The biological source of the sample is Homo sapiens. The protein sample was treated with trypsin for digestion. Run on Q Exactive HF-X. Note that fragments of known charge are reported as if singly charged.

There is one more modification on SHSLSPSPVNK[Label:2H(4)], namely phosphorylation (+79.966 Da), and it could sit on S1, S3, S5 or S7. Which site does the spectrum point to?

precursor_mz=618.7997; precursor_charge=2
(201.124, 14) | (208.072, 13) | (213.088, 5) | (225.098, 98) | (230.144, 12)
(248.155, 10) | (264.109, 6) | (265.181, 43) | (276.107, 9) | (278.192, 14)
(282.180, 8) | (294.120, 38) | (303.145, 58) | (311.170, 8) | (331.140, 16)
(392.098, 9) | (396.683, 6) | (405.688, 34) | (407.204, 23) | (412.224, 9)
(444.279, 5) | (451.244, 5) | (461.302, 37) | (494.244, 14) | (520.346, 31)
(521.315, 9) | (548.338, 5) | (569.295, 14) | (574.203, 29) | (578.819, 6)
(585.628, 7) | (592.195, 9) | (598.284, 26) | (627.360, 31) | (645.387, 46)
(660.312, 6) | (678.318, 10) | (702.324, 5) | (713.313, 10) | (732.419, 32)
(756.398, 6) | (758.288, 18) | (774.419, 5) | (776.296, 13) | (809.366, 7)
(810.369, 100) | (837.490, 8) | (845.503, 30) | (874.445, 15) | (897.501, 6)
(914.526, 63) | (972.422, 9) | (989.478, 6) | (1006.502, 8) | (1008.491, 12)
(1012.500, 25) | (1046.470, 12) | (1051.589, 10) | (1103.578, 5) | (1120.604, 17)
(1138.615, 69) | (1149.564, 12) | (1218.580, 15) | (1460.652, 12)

S3 is the site: SHS[Phospho]LSPSPVNK[Label:2H(4)]. Ion evidence (b2 at 225.098, y9 at 1012.500 and y10 at 1149.564) fits S3, not S1. b3 at 392.098, y7 at 732.419 and y8 at 845.503 can be explained by S3 but not by S5. Ion evidence (y6 at 645.387, y7 at 732.419 and y8 at 845.503) fits S3, not S7.

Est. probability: 99%
Annotation: 201.12 internal LS | 225.10 b2 | 248.16 y2-NH3 | 265.18 y2 | 294.12 b3-H3PO4 | 311.17 internal PVN | 392.10 b3 | 407.20 b4-H3PO4 | 444.28 y4-NH3 | 461.30 y4 | 548.34 y5 | 574.20 b5-H2O | 645.39 y6 | 678.32 b7-H3PO4 | 732.42 y7 | 758.29 b7-H2O | 776.30 b7 | 845.50 y8 | 874.45 b9-H3PO4 | 914.53 y9-H3PO4 | 972.42 b9 | 1012.50 y9 | 1051.59 y10-H3PO4 | 1149.56 y10